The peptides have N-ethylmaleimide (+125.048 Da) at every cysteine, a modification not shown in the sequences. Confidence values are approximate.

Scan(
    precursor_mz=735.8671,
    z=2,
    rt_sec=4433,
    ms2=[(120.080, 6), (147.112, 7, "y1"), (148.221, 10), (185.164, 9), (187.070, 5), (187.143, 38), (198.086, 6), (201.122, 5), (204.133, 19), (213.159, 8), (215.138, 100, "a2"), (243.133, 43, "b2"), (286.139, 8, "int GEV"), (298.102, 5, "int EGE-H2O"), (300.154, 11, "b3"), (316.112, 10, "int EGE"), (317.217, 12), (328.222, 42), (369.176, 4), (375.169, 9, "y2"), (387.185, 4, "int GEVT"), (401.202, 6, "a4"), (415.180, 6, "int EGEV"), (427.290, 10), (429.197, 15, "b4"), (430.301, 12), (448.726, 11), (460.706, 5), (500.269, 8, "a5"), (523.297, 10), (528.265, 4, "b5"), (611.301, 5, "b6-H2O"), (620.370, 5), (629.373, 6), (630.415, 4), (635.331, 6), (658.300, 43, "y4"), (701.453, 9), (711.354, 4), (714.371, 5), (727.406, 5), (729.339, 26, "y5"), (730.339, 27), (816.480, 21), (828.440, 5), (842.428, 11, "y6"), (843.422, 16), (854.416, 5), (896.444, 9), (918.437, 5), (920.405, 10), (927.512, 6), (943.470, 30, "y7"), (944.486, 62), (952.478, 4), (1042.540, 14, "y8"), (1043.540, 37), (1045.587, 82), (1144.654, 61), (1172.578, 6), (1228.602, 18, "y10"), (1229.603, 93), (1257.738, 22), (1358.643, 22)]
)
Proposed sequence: IEGEVTIAPWCK (prob. 0.99)
Mods: only the fixed ones
Error: -1.9 ppm
From protein: Uncharacterized protein (FGENESH: predicted gene_9.223, A0A0K3CP98)
Protein positions: 799-810
Organism: Rhodotorula toruloides

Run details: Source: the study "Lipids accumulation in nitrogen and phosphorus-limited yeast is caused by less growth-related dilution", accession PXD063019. Organisms in this study: Yarrowia lipolytica and Rhodotorula toruloides. Sample details: strain: IFO0880; material: cells; method: label-free data-dependent acquisition, Orbitrap Fusion Lumos. Protease: trypsin. Fragmentation was done with HCD.